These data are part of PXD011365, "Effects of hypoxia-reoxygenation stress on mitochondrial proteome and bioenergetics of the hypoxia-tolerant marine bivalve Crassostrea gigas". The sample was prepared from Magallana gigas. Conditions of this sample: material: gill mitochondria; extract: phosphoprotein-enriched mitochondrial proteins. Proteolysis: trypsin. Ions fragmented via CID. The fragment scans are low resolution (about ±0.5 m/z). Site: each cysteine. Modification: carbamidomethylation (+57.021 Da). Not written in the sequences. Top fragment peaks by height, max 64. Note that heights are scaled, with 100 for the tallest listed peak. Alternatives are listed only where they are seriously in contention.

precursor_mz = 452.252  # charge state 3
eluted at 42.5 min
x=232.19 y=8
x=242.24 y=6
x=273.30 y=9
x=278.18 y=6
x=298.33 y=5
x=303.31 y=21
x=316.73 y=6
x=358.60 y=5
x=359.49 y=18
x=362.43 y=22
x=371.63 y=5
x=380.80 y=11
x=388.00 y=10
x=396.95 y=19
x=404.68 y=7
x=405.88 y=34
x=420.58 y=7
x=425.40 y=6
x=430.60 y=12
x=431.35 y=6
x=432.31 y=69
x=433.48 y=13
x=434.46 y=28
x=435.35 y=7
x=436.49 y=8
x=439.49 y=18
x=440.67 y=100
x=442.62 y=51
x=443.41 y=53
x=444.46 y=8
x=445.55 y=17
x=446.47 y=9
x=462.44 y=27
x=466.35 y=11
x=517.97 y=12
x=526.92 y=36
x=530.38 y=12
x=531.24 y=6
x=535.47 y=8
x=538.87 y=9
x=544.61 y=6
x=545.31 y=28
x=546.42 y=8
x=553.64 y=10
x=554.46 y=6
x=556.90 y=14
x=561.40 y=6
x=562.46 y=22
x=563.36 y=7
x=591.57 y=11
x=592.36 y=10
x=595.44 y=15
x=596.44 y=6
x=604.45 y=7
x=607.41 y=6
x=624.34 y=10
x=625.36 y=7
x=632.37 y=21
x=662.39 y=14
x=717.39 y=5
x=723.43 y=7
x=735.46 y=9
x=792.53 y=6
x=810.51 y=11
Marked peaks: 232.19 is y2 +GR, 303.31 is y3 +A, 432.31 is y4 +E, 545.31 is y5 +L, 273.30 is y5^2, 632.37 is y6 +S, 316.73 is y6^2, 380.80 is y7^2 +Q, 445.55 is y8^2 +E, 466.35 is b4, 595.44 is b5 +E, 298.33 is b5^2, 723.43 is b6 +Q, 362.43 is b6^2, 810.51 is b7 +S, 405.88 is b7^2, 462.44 is b8^2 +L, 526.92 is b9^2 +E, 562.46 is b10^2 +A, 792.53 is b7-H2O, 396.95 is b7-H2O^2, 517.97 is b9-H2O^2, 433.48 is y4+i, 546.42 is y5+i, 596.44 is b5+i
Matches:
1. RPIVEQSLEAGR [99%]
PTMs: none | Monoisotopic mass: 1353.7365 Da | Backbone bonds with an ion: 7 of 11 | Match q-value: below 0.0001 | Measured neutral mass: 1353.734 Da | Residues whose order the peaks leave open: R1-V4, G11-R12